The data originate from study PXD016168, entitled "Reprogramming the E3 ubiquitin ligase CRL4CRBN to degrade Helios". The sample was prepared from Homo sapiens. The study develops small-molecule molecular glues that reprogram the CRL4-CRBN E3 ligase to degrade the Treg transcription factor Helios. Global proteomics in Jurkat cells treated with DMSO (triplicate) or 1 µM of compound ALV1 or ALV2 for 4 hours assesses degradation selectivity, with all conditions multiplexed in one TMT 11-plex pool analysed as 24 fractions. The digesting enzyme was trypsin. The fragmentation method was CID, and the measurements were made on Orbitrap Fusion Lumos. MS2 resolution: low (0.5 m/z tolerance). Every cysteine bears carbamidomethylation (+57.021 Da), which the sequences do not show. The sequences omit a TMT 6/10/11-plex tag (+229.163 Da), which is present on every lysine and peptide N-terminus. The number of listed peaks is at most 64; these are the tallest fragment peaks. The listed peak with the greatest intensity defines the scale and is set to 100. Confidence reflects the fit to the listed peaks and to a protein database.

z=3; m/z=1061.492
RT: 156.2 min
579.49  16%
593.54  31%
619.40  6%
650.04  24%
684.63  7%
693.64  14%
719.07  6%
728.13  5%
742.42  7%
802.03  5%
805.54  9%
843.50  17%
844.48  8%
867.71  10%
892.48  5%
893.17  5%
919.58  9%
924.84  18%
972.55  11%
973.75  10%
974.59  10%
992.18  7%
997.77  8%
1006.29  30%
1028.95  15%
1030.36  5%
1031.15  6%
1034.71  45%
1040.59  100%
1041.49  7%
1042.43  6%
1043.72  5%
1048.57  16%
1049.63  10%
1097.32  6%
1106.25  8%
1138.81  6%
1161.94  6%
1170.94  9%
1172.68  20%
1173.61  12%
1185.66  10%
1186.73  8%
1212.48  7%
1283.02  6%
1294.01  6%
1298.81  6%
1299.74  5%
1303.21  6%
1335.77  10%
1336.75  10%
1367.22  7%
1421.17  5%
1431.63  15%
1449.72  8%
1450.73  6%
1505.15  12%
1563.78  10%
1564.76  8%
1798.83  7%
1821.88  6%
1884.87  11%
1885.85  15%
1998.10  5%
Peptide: LFEGENEHLSSM(+15.99)NNYLSETYQEFR [0.99]
Chemical formula: C136[13C]4H205N34[15N]O48S; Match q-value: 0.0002; Precursor neutral mass: 3181.454 Da
Fragment ions:
mz,ion
593.54,b8^2
1006.29,b15^2
650.04,b9^2
1172.68,y9
924.84,b14^2
843.50,y6
579.49,y4
1048.57,b7
1431.63,b22^2 or y11-H2O
1885.85,y15 isotope
693.64,b10^2
1505.15,b23^2
1173.61,y9 isotope
972.55,y7
1884.87,y15
1335.77,y10
1185.66,b8
1336.75,y10 isotope
867.71,b13^2
1049.63,b7 isotope
1563.78,y12
1170.94,b18^2
919.58,b6
805.54,b5
1186.73,b8 isotope
844.48,y6 isotope
1564.76,y12 isotope
1106.25,b17^2
1449.72,y11
742.42,y5
1298.81,b9
1450.73,y11 isotope
619.40,b3
1998.10,y16
1299.74,b9 isotope